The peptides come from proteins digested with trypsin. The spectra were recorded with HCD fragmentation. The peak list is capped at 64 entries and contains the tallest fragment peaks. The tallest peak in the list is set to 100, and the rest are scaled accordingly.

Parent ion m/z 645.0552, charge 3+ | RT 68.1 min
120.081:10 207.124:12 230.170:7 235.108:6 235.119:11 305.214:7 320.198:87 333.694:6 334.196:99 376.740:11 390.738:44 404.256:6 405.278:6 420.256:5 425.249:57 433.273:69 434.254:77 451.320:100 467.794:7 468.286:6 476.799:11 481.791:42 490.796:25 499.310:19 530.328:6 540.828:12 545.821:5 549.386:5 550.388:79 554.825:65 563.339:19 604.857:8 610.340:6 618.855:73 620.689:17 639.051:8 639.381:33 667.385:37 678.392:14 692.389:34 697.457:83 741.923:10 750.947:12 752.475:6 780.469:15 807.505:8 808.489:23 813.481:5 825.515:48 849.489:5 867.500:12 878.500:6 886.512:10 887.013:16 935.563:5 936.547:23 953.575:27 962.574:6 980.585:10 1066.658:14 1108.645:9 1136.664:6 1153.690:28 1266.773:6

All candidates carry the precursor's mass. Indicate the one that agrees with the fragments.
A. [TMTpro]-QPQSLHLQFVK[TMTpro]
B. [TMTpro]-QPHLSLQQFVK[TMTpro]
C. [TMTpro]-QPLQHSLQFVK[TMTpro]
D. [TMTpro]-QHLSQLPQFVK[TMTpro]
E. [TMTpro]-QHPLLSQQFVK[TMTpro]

Option: B; peptide: [TMTpro]-QPHLSLQQFVK[TMTpro].

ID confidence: 99%
Marked peaks: 120.081 immonium F, 207.124 internal PH-CO, 235.119 internal PH, 305.214 cleaved tag, 334.196 b3++, 390.738 b4++, 405.278 a1, 425.249 b5-H2O++, 433.273 b1, 434.254 b5++, 451.320 y1, 481.791 b6-H2O++, 490.796 b6++, 530.328 b2, 545.821 b7-H2O++, 550.388 y2, 554.825 b7++, 610.340 b8-NH3++, 618.855 b8++, 639.051 precursor-H2O+++, 639.381 precursor-NH3+++, 667.385 b3, 692.389 b9++, 697.457 y3, 741.923 b10++, 750.947 y10++, 752.475 a4, 780.469 b4, 807.505 y4-H2O, 808.489 y4-NH3, 825.515 y4, 849.489 b5-H2O, 867.500 b5, 936.547 y5-NH3, 953.575 y5, 962.574 b6-H2O, 980.585 b6, 1066.658 y6, 1108.645 b7, 1136.664 y7-NH3, 1153.690 y7, 1266.773 y8